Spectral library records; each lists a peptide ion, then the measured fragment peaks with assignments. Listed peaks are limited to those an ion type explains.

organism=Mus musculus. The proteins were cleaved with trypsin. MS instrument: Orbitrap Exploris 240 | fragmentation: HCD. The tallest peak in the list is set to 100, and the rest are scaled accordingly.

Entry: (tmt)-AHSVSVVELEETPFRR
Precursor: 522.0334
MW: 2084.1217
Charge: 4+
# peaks
	110.070 : 100 [imm H]
	120.079 : 22 [imm F]
	159.110 : 21 [int SV-CO]
	175.116 : 33 [y1+]
	187.105 : 14 [int SV]
	219.633 : 29 [b2++]
	229.115 : 11 [int VE]
	230.167 : 48 [cleaved tag]
	254.144 : 14 [b3-H2O++]
	263.149 : 22 [b3++]
	301.202 : 16 [b1+]
	338.693 : 12 [y5++]
	347.193 : 24 [b5-H2O++]
	356.199 : 20 [b5++]
	438.260 : 33 [b2+]
	507.279 : 12 [b3-H2O+]
	524.275 : 13 [y8++]
	525.294 : 20 [b3+]
	558.307 : 12 [y4-NH3+]
	588.795 : 13 [y9++]
	589.296 : 16 [y9++ isotope]
	624.358 : 11 [b4+]
	638.329 : 17 [y10++]
	731.375 : 23 [y12++]
	917.433 : 11 [y7-NH3+]
Estimated probability: 0.99

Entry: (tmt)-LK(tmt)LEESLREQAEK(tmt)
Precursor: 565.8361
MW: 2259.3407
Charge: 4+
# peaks
	230.167 : 100 [cleaved tag]
	376.271 : 55 [y1+]
	487.300 : 20 [y2-H2O+]
	505.311 : 39 [y2+]
	570.846 : 19 [b6-H2O++]
	576.346 : 28 [y3+]
	579.850 : 72 [b6++]
	595.330 : 42 [y8++]
	705.931 : 35 [b8-NH3++]
	833.441 : 23 [y5+]
Estimated probability: 0.99

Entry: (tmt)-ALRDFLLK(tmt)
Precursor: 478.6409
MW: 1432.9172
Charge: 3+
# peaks
	120.079 : 64 [imm F]
	230.167 : 61 [cleaved tag]
	343.209 : 44 [b4++]
	376.270 : 97 [y1+]
	414.285 : 15 [b2+]
	489.352 : 85 [y2+]
	553.359 : 15 [b3-NH3+]
	602.435 : 26 [y3+]
	668.383 : 100 [b4-NH3+]
	685.409 : 12 [b4+]
	749.499 : 19 [y4+]
	815.449 : 56 [b5-NH3+]
	864.525 : 12 [y5+]
	928.532 : 13 [b6-NH3+]
Estimated probability: 0.99

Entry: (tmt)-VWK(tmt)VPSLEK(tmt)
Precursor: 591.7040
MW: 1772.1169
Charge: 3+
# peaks
	230.166 : 100 [cleaved tag]
	301.239 : 21 [a1+]
	329.233 : 26 [b1+]
	376.270 : 39 [y1+]
	436.785 : 41 [b3++]
	486.318 : 20 [b4++]
	505.310 : 17 [y2+]
	515.308 : 13 [b2+]
	618.394 : 13 [y3+]
	643.402 : 12 [int WK(tmt)V]
	705.423 : 13 [y4+]
	722.938 : 10 [y8++]
	802.474 : 90 [y5+]
	901.539 : 19 [y6+]
Estimated probability: 0.99

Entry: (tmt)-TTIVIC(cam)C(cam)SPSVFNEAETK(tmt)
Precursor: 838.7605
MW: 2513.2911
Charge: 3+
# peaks
	120.079 : 11 [imm F]
	133.041 : 19 [imm C(cam)]
	157.095 : 6 [int SP-CO]
	167.079 : 11 [int SP-H2O]
	185.089 : 11 [int SP]
	230.166 : 15 [cleaved tag]
	244.089 : 4 [int NE]
	262.114 : 5 [int FN]
	266.145 : 8 [int PSV-H2O]
	284.156 : 5 [int PSV]
	376.269 : 17 [y1+]
	391.155 : 4 [int FNE]
	432.258 : 12 [b2+]
	477.315 : 30 [y2+]
	517.346 : 6 [a3+]
	545.341 : 42 [b3+]
	588.345 : 5 [y3-H2O+]
	606.356 : 26 [y3+]
	616.413 : 6 [a4+]
	644.407 : 100 [b4+]
	677.391 : 36 [y4+]
	757.488 : 61 [b5+]
	788.422 : 5 [y5-H2O+]
	806.431 : 14 [y5+]
	889.522 : 6 [a6+]
	917.516 : 18 [b6+]
	920.472 : 19 [y6+]
	1049.546 : 7 [a7+]
	1067.538 : 21 [y7+]
	1077.544 : 11 [b7+]
	1136.579 : 5 [a8+]
	1146.562 : 5 [b8-H2O+]
	1164.574 : 14 [b8+]
	1350.685 : 6 [y10+]
Estimated probability: 0.99